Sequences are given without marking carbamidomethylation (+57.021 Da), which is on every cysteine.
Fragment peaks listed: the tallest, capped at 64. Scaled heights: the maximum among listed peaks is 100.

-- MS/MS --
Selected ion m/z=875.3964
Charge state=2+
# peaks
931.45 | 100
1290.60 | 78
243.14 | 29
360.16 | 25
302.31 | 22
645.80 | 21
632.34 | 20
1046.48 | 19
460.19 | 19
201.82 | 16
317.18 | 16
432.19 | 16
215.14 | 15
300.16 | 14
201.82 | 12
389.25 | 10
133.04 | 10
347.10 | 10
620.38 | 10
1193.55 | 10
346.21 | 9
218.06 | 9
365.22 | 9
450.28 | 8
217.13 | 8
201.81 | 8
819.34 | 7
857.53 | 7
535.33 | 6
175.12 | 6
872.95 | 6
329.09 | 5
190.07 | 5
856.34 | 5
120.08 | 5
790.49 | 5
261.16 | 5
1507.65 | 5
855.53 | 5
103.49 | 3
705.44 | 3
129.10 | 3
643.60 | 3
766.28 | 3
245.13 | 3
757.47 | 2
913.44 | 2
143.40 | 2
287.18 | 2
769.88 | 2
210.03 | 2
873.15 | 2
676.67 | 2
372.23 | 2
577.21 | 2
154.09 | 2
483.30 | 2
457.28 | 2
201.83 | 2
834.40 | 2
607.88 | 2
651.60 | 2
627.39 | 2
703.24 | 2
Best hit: LEGCPFDPSN[Deamidated]GADLTR (prob. 0.98)
Calculated monoisotopic mass: 1748.7676 Da; Precursor error: +6.1 ppm; Explained intensity: 70%; Protein match: NLR family pyrin domain containing 8 (NLRP8, E1BL33); Protein positions: 797-812; Species: Bos taurus; Precursor neutral mass: 1748.778 Da; Order taken from the database: L1-E2, S9-N10, G11-D13, L14-T15
Identified fragments: 120.08 -> imm(F); 133.04 -> imm(C(cam)); 175.12 -> y1; 190.07 -> internal GC-CO; 215.14 -> a2; 217.13 -> internal PF-CO; 218.06 -> internal GC; 243.14 -> b2; 245.13 -> internal PF; 300.16 -> b3; 329.09 -> internal EGC-H2O; 347.10 -> internal EGC; 360.16 -> internal PFD; 372.23 -> y3-NH3; 389.25 -> y3; 432.19 -> a4; 460.19 -> b4; 632.34 -> y6; 645.80 -> y12^2; 819.34 -> b7; 834.40 -> y8; 913.44 -> y9-H2O; 931.45 -> y9; 1046.48 -> y10; 1193.55 -> y11; 1290.60 -> y12; 1507.65 -> y14

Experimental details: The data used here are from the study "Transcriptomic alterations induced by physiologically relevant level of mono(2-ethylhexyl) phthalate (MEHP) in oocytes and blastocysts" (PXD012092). Sample: Bos taurus. Experimental condition: material: in vitro matured oocytes (pool of 200). Enzyme used for proteolysis: trypsin. MS/MS acquired on Q Exactive.